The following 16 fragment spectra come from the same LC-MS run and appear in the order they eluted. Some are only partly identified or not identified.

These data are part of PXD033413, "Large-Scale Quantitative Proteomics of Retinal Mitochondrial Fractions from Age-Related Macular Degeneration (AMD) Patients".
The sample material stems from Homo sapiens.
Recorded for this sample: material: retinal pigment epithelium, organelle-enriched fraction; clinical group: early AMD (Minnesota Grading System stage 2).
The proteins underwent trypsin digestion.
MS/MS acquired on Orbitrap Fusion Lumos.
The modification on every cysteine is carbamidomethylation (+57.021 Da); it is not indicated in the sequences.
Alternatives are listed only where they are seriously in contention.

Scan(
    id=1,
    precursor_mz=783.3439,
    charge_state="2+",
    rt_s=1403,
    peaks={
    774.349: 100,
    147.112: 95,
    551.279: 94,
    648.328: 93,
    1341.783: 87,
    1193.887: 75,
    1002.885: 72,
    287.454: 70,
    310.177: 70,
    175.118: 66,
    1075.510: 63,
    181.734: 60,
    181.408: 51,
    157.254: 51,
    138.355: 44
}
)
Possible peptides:
#1 ESQCRPCPPGSYK (0.90)
Error: -1.9 ppm
Fragment annotation: y1+ at 147.112, y2+ at 310.177, y5+ at 551.279, y6+ at 648.328, prec-H2O++ at 774.349

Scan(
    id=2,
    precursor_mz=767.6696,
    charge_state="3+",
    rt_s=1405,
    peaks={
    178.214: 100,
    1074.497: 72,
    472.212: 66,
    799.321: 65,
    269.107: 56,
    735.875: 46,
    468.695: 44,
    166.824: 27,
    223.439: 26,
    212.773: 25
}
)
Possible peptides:
#1 READPDDHYQPGEGTQATADK (0.60)
Fragment annotation: b8++ at 468.695, b4+ at 472.212, b7+ at 799.321, y11+ at 1074.497

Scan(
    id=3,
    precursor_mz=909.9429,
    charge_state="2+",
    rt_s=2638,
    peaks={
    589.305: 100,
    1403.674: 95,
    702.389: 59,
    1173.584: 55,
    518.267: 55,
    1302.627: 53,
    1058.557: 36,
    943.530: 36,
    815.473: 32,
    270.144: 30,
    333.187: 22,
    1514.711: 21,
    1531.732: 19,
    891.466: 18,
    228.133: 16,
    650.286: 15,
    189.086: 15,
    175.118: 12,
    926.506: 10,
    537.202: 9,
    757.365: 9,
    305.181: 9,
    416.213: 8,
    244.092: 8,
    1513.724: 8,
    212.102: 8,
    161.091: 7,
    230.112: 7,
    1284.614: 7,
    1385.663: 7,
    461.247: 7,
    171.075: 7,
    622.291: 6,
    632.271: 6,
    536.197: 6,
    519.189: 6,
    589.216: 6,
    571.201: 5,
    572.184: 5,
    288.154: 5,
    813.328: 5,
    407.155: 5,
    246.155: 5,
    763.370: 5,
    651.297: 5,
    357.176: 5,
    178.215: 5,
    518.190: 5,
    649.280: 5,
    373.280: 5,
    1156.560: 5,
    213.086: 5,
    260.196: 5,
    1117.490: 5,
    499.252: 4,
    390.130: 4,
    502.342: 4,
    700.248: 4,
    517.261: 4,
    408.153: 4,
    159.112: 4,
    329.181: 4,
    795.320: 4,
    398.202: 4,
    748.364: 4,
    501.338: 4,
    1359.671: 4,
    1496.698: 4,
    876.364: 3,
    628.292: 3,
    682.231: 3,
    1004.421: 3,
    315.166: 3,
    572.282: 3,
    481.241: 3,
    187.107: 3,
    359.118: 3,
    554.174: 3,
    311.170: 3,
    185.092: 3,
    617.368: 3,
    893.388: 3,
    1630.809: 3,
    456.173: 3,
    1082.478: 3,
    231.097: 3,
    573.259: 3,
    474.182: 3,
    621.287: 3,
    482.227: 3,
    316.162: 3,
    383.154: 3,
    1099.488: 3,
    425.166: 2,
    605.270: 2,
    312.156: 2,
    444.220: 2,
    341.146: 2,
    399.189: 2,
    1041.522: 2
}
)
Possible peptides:
#1 TSVQTEDDQLIAGQSAR (0.99)
Error: -2.4 ppm
Fragment annotation: int SV-CO at 159.112, a2+ at 161.091, b2-H2O+ at 171.075, y1+ at 175.118, int SV at 187.107, b2+ at 189.086, int QT-H2O at 212.102, int TE-H2O at 213.086, int VQ at 228.133, int QT at 230.112, int TE at 231.097, int DQ at 244.092, y2+ at 246.155, b3-H2O+ at 270.144, b3+ at 288.154, int VQT-H2O at 311.170, int SVQ at 315.166, y3-NH3+ at 316.162, int VQT at 329.181, y3+ at 333.187, int DQL at 357.176, int DDQ at 359.118, b4-H2O+ at 398.202, b4-NH3+ at 399.189, b4+ at 416.213, y4-NH3+ at 444.220, y4+ at 461.247, int QTED at 474.182, b5-H2O+ at 499.252, b5+ at 517.261, y5+ at 518.267, y6-NH3+ at 572.282, y6+ at 589.305, b6-H2O+ at 628.292, y7+ at 702.389, y14-H2O++ at 757.365, y8+ at 815.473, b8+ at 876.364, y9-NH3+ at 926.506, y9+ at 943.530, b9+ at 1004.421, y10-NH3+ at 1041.522, y10+ at 1058.557, b10-H2O+ at 1099.488, b10+ at 1117.490, y11-NH3+ at 1156.560, y11+ at 1173.584, y12+ at 1302.627, y13-H2O+ at 1385.663, y13+ at 1403.674, y14-H2O+ at 1513.724, y14-NH3+ at 1514.711, y14+ at 1531.732, y15+ at 1630.809

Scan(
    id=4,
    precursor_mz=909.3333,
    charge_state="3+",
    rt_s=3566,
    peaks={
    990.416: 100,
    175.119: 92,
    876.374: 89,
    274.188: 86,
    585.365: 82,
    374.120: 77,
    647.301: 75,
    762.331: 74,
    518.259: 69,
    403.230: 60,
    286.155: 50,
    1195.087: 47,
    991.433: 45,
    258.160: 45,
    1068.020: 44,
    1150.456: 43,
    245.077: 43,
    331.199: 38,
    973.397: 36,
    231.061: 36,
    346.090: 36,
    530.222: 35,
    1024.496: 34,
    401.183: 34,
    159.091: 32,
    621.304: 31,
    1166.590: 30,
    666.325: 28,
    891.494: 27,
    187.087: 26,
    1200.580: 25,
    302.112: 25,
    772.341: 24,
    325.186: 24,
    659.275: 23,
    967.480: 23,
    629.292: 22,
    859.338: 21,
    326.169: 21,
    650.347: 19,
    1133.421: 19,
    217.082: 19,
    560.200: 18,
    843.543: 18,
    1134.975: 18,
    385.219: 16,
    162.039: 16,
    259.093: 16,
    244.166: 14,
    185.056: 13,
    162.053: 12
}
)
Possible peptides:
#1 VWDEEIDDDDDDNCNNDEDEVR (0.99)
Error: -2.2 ppm
Fragment annotation: W immonium at 159.091, y1+ at 175.119, int DE-CO at 217.082, int DD at 231.061, int DE at 245.077, a2+ at 258.160, int EE at 259.093, y2+ at 274.188, b2+ at 286.155, int WD at 302.112, int DDD at 346.090, int DEE at 374.120, y3-H2O+ at 385.219, b3+ at 401.183, y3+ at 403.230, y4+ at 518.259, b4+ at 530.222, int WDEE at 560.200, y5-H2O+ at 629.292, y5+ at 647.301, b5+ at 659.275, y6+ at 762.331, b6+ at 772.341, y7-NH3+ at 859.338, y7+ at 876.374, y8-NH3+ at 973.397, y8+ at 990.416, y9-NH3+ at 1133.421, y9+ at 1150.456

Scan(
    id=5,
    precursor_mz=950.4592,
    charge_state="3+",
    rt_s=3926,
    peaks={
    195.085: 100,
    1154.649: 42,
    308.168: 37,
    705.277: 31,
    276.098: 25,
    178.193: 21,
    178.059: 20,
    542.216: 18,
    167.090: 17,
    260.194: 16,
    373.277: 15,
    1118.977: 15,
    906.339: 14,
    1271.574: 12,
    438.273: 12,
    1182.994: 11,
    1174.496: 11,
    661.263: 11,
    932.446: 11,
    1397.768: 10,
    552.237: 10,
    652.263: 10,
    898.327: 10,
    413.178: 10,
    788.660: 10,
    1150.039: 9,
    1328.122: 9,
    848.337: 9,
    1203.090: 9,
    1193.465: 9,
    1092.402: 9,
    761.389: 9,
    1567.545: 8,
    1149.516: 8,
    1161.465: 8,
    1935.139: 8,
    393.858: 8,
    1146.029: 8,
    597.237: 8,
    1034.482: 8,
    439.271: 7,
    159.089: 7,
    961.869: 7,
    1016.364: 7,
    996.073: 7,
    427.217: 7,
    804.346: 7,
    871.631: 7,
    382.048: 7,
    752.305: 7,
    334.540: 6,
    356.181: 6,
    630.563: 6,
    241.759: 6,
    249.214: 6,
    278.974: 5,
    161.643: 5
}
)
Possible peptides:
#1 GHIEDCGHWTQMDKPTEVNQILIK (0.90)
Error: -2.8 ppm
Fragment annotation: W immonium at 159.089, a2+ at 167.090, b2+ at 195.085, y2+ at 260.194, b3+ at 308.168, y3+ at 373.277, b5+ at 552.237, b10++ at 597.237, b11-H2O++ at 652.263, b11++ at 661.263, b14++ at 848.337, b8+ at 906.339, b10+ at 1193.465, y22++ at 1328.122, y12+ at 1397.768

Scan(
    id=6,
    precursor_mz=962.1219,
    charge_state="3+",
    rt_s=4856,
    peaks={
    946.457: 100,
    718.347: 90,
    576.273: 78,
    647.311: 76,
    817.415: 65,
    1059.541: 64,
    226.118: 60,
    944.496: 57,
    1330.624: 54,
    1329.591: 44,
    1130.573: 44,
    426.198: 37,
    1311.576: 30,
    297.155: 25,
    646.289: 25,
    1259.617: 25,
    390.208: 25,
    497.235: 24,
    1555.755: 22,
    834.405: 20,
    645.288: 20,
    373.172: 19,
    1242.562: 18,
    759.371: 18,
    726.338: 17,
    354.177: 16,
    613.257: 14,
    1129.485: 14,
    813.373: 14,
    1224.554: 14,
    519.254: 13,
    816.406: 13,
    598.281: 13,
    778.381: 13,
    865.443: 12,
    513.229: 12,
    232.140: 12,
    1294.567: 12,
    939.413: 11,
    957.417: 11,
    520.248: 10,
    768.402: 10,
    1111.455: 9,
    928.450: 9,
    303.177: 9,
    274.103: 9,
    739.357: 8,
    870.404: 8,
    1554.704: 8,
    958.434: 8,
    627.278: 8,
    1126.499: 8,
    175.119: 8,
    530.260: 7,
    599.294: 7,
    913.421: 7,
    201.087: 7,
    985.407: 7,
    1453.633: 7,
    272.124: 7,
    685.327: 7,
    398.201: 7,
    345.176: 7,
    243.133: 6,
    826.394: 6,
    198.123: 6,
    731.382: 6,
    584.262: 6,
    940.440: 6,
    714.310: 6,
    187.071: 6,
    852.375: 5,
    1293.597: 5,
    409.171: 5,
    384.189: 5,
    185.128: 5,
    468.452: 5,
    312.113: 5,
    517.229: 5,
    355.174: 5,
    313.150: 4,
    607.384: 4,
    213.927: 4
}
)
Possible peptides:
#1 VSGEPQQSGDGSLSPQAEAIEVAAGESAGR (0.99)
Error: -1.5 ppm
Fragment annotation: y1+ at 175.119, int AI at 185.128, int GE at 187.071, int AE at 201.087, b3-H2O+ at 226.118, y2+ at 232.140, int IE at 243.133, int AEA at 272.124, int SGE at 274.103, int PQA at 297.155, y3+ at 303.177, int SPQ at 313.150, a4+ at 345.176, int PQQ at 354.177, b4+ at 373.172, int SPQA at 384.189, y4+ at 390.208, int PQAE at 426.198, int PQAEA at 497.235, y5+ at 519.254, y6+ at 576.273, b6+ at 598.281, int PQQSGD at 613.257, y7+ at 647.311, y8+ at 718.347, b7+ at 726.338, y16++ at 778.381, b8+ at 813.373, y9+ at 817.415, b9-H2O+ at 852.375, b9+ at 870.404, y10-H2O+ at 928.450, y10+ at 946.457, y11+ at 1059.541, b12-H2O+ at 1111.455, b12+ at 1129.485, y12+ at 1130.573, b13-H2O+ at 1224.554, b13+ at 1242.562, y13+ at 1259.617, b14-H2O+ at 1311.576, b14+ at 1329.591, b16+ at 1554.704, y16+ at 1555.755

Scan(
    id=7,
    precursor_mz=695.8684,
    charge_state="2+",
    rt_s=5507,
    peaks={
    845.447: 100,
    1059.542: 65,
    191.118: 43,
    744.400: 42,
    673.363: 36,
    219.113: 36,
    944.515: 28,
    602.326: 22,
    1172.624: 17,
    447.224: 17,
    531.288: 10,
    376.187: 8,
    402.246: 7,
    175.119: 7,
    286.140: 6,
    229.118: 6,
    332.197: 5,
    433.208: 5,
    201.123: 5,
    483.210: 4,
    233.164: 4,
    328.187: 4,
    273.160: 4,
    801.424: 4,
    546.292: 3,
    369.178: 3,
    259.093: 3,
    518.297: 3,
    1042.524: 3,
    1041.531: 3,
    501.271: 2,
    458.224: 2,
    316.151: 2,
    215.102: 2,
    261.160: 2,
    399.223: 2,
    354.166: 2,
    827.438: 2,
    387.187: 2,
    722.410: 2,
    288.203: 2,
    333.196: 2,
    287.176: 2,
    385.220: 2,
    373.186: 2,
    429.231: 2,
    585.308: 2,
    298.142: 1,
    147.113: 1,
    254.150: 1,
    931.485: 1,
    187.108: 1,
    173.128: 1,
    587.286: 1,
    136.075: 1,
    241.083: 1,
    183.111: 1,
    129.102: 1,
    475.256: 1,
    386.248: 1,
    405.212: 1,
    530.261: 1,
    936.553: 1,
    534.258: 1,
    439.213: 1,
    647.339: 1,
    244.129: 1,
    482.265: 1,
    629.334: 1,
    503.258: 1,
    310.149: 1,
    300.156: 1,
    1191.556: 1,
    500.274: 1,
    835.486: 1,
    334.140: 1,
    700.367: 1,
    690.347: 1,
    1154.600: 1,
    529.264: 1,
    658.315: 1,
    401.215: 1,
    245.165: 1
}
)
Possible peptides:
#1 AFIDVTAAAENIR (0.99)
Error: -2.1 ppm
Fragment annotation: int VT-CO at 173.128, y1+ at 175.119, int VT-H2O at 183.111, int DV-CO at 187.108, a2+ at 191.118, int VT at 201.123, int DV at 215.102, b2+ at 219.113, int ID at 229.118, int FI-CO at 233.164, int TAA at 244.129, int FI at 261.160, y2+ at 288.203, int DVT-H2O at 298.142, int DVT at 316.151, int IDV at 328.187, b3+ at 332.197, int FID at 376.187, y3-NH3+ at 385.220, int DVTA at 387.187, y3+ at 402.246, int IDVT at 429.231, b4+ at 447.224, int FIDV at 475.256, a5+ at 518.297, y4+ at 531.288, b5+ at 546.292, y5+ at 602.326, b6-H2O+ at 629.334, b6+ at 647.339, y6+ at 673.363, b7-H2O+ at 700.367, y7+ at 744.400, y8-H2O+ at 827.438, y8+ at 845.447, y9+ at 944.515, y10-H2O+ at 1041.531, y10-NH3+ at 1042.524, y10+ at 1059.542, y11+ at 1172.624

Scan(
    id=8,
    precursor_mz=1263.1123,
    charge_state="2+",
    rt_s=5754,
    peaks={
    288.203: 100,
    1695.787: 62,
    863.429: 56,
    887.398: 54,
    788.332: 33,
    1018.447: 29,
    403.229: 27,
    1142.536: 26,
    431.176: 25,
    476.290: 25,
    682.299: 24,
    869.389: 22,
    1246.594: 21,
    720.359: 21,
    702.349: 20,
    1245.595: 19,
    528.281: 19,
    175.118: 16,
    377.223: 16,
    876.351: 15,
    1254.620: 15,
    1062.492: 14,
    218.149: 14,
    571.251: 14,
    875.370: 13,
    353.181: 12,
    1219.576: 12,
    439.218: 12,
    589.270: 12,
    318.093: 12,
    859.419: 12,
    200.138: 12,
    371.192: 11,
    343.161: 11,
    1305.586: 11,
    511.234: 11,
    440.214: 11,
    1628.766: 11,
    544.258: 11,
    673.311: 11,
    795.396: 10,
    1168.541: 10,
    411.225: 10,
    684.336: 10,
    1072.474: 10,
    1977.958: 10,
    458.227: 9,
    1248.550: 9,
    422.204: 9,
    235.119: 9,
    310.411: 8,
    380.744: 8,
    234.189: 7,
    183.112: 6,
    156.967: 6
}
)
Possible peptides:
#1 ELQSMLKPGGQVDGDEALEFYAK (0.90)
Error: -2.2 ppm
Fragment annotation: y2-H2O+ at 200.138, y2+ at 218.149, int QVD at 343.161, b3-H2O+ at 353.181, b3+ at 371.192, b4-H2O+ at 440.214, b4+ at 458.227, y4+ at 528.281, b5-H2O+ at 571.251, b5+ at 589.270, b6-H2O+ at 684.336, b6+ at 702.349, y10+ at 1142.536, y16+ at 1695.787

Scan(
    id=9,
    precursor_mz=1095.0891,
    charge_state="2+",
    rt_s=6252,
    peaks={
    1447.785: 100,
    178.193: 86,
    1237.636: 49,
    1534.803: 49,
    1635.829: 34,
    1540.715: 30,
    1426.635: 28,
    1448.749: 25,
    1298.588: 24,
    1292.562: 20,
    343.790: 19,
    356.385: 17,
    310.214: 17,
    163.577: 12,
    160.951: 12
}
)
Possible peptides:
#1 IQQALTSPLPMTPILEGSHR (0.60)
Fragment annotation: y11+ at 1237.636, y13+ at 1447.785, y14+ at 1534.803, y15+ at 1635.829

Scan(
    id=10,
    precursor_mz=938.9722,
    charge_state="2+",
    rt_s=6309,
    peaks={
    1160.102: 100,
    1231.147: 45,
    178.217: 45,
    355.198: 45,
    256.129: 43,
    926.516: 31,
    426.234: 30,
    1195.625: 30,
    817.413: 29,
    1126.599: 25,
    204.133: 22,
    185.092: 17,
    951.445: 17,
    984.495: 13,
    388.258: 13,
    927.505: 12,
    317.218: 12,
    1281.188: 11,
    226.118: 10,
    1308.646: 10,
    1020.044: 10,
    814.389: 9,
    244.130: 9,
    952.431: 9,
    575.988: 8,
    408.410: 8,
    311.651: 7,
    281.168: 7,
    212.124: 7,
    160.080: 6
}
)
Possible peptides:
#1 KDPDINMHPFFFALGK (0.90)
Error: -2.3 ppm
Fragment annotation: y2+ at 204.133, b2-H2O+ at 226.118, b2+ at 244.130, y3+ at 317.218, y4+ at 388.258, b7+ at 814.389, y14++ at 817.413, y8+ at 926.516, b8+ at 951.445, y11+ at 1308.646

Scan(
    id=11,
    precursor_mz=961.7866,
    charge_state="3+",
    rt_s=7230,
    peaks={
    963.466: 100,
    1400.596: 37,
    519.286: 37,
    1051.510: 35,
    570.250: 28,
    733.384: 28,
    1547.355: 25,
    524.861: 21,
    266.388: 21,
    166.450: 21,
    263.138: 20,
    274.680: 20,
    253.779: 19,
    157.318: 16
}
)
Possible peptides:
#1 LDNYLNSPLPDEIDAYSTEDVTVSGR (0.60)
Fragment annotation: y5+ at 519.286, y7+ at 733.384, y9+ at 963.466

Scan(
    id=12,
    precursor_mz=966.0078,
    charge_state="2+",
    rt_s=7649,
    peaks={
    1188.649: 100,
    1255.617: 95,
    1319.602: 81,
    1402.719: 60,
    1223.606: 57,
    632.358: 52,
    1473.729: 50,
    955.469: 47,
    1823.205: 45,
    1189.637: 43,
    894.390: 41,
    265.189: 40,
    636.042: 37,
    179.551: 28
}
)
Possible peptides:
#1 LTGWADVSGVLAELKDEK (0.60)
Fragment annotation: y5+ at 632.358, y11+ at 1188.649, y13+ at 1402.719

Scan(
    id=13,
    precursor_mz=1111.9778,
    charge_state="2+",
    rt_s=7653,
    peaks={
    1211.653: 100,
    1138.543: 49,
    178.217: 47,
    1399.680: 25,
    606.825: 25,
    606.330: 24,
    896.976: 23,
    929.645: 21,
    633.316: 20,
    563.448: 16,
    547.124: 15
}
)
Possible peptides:
#1 GFSCEEDFIYENVESELR (0.60)
Fragment annotation: y5+ at 633.316, y9+ at 1138.543

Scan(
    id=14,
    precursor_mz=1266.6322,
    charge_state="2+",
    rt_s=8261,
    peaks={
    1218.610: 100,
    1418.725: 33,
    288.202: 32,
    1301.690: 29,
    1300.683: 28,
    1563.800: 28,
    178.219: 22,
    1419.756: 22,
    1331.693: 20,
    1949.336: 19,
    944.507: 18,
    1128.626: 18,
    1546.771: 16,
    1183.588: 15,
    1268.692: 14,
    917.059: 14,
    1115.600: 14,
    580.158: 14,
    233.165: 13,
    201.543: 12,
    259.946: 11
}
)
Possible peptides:
#1 QLDVSSNELQSLPSELCGLSSLR (0.60)
Fragment annotation: y2+ at 288.202, y11+ at 1218.610, y12+ at 1331.693, y13+ at 1418.725, y14+ at 1546.771

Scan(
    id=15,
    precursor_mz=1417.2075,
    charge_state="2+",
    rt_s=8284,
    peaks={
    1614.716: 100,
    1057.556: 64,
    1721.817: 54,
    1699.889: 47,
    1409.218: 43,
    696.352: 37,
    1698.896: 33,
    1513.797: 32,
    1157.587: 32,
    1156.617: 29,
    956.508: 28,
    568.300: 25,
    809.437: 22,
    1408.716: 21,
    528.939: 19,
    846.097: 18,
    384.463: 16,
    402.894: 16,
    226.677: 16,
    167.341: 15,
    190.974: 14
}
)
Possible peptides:
#1 TFAEAAGSGETLSVDQLVTFLQHQQR (0.90)
Error: -1.3 ppm
Fragment annotation: y4+ at 568.300, y5+ at 696.352, y6+ at 809.437, y7+ at 956.508, y8+ at 1057.556, y9+ at 1156.617, y21++ at 1157.587, prec-NH3++ at 1408.716, prec-NH3++ isotope at 1409.218, y14+ at 1698.896, y14+ isotope at 1699.889

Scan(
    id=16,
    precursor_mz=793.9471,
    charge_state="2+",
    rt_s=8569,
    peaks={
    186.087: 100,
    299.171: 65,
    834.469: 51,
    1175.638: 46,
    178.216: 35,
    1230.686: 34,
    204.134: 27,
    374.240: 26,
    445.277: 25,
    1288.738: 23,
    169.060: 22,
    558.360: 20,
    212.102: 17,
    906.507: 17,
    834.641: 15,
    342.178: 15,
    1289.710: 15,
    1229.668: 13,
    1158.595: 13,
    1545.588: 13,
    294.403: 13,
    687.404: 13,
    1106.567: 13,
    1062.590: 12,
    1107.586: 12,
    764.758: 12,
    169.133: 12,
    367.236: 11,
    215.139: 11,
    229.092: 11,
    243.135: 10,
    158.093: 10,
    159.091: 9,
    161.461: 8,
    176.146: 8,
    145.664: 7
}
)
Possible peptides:
#1 ANLINNIFELAGLGK (0.99)
Error: -2.0 ppm
Fragment annotation: a2+ at 158.093, b2-NH3+ at 169.060, b2+ at 186.087, y2+ at 204.134, int EL-CO at 215.139, int NN at 229.092, int EL at 243.135, b3+ at 299.171, int INN at 342.178, y4+ at 374.240, y5+ at 445.277, y6+ at 558.360, y7+ at 687.404, y8+ at 834.469, y11+ at 1175.638